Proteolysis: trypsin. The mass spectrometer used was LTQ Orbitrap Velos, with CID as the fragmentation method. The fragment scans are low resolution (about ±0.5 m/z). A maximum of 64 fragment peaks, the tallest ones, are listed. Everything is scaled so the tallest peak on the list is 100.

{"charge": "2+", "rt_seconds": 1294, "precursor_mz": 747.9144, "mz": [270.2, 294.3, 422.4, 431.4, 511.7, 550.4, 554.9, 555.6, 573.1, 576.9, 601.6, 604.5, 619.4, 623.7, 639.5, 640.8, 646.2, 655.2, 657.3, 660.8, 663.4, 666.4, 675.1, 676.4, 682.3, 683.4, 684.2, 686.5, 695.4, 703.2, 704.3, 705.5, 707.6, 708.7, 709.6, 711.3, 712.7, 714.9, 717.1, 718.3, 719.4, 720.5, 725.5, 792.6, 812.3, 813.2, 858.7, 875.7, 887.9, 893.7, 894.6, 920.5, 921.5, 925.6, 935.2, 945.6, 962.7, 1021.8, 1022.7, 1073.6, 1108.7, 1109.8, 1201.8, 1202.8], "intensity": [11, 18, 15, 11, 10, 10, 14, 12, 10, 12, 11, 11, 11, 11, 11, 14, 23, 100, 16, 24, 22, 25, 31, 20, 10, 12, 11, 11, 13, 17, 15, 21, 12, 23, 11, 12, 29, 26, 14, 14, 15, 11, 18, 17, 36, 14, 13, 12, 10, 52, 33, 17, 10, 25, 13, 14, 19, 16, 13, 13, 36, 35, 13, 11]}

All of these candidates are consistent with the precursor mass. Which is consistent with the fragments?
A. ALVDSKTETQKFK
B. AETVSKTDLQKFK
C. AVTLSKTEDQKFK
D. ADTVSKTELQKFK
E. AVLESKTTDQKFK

Best fit: D

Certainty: 99%
Interpreted peaks:
mz,ion
270.2,b3-H2O
294.3,y2
422.4,y3
511.7,y8++
550.4,y4
554.9,y9++
604.5,y10++
655.2,y11++
663.4,y5
675.1,b12++
686.5,b7-NH3
712.7,y12++
792.6,y6
893.7,y7
894.6,y7 isotope
945.6,b9
1021.8,y8
1022.7,y8 isotope
1073.6,b10
1108.7,y9
1201.8,b11
1202.8,b11 isotope